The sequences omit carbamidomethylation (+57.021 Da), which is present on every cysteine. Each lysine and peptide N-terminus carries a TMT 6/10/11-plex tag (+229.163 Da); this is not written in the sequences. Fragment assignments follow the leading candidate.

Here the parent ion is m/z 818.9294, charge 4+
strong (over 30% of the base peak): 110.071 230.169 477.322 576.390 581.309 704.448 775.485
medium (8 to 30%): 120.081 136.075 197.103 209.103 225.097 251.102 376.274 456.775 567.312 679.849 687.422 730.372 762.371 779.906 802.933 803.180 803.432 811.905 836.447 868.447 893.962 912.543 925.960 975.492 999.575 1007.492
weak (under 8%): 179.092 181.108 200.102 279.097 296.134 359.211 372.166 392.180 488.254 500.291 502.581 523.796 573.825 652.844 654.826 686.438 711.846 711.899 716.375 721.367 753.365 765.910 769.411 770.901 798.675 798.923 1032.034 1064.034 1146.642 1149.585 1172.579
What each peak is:
376.27 y1 +K
477.32 y2 +T
576.39 y3 +V
704.45 y4 +Q
775.49 y5 +A
912.54 y6 +H
456.78 y6^2
999.58 y7 +S
500.29 y7^2
1146.64 y8 +F
573.83 y8^2
711.90 y10^2 +YI
769.41 y11^2 +N[Deamidated]
359.21 b1 +E
488.25 b2 +E
523.80 b5^2 +NKS
581.31 b6^2 +D
654.83 b7^2 +M[Oxidation]
711.85 b8^2 +N
762.37 b9^2 +T
811.91 b10^2 +V
868.45 b11^2 +L
925.96 b12^2 +N[Deamidated]
1007.49 b13^2 +Y
1064.03 b14^2 +I
686.44 y4-H2O
687.42 y4-NH3
753.37 b9-H2O^2
1172.58 b16-NH3^2
802.93 p-CH4SO^4
181.11 int HA-CO
197.10 int SH-CO
200.10 int AQ
209.10 int HA
225.10 int SH
251.10 int N[Deamidated]Y-CO
279.10 int N[Deamidated]Y
296.13 int SHA
372.17 int FSH
392.18 int LN[Deamidated]Y
110.07 imm(H)
120.08 imm(F)
136.08 imm(Y)
230.17 whole tag
803.18 p-CH4SO^4+i
803.43 p-CH4SO^4+2i
Potential peptides:
#1 EENKSDM[Oxidation]NTVLN[Deamidated]YIFSHAQVTK (prob. 0.99)
Modifications: oxidation on M7 and deamidation on N12
Elemental formula: C135[13C]12H233N32[15N]3O46S
Monoisotopic mass: 3271.7003 Da
Mass error: -3.6 ppm
Bond coverage: 19 of 21
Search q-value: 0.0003
Protein match: Acetyl-CoA carboxylase 1 (Acaca, Q5SWU9)
Organism: Mus musculus
Order not fixed by the main ion series: N3-S5

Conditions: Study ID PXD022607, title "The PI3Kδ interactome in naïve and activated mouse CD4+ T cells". Sample origin: Mus musculus. Sample conditions: material: CD4+ T cell blasts; extract: streptavidin affinity purification; mixed: p110δ-AviTag vs control pull-down, unstimulated vs TCR-stimulated. Protein cleavage by trypsin. Fragmentation by HCD; spectra measured on Q Exactive Plus.